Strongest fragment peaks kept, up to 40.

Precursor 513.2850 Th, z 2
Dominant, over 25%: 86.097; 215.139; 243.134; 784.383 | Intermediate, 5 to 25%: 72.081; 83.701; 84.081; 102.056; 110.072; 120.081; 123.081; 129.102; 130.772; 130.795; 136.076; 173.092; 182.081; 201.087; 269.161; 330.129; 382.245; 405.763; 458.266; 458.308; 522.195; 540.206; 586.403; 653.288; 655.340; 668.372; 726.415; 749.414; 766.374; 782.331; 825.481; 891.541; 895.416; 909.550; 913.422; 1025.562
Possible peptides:
1. AEVKSEIHI (almost certain)
Mods: none | Monoisotopic mass: 1024.5553 Da | Precursor mass error: +0.1 ppm | Explained intensity: 38% | Backbone bonds with an ion: 4 of 8 | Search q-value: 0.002 | Observed mass: 1024.555 Da
Annotated peaks: 86.097 is immonium L/I; 110.072 is immonium H; 201.087 is b2+; 1025.562 is prec+; 72.081 is immonium V; 825.481 is y7+; 173.092 is a2+; 382.245 is y3+; 726.415 is y6+; 102.056 is immonium E; 269.161 is y2+; 84.081 is immonium K-NH3
Apparently also in the isolation window: IEESGEHII, 2+, precursor 513.76. Ions: 243.134 is b2+; 655.340 is y6+; 782.331 is b7+; 784.383 is y7+; 895.416 is b8+; 913.422 is y8+

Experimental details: The sample was obtained from Homo sapiens. Sample conditions: material: lung tumor tissue; clinical group: non-small cell lung carcinoma; extract: MHC class I immunoprecipitation (W6/32), eluted peptides. The spectra come from peptides that were not subjected to protease digestion. Which instrument? orbitrap.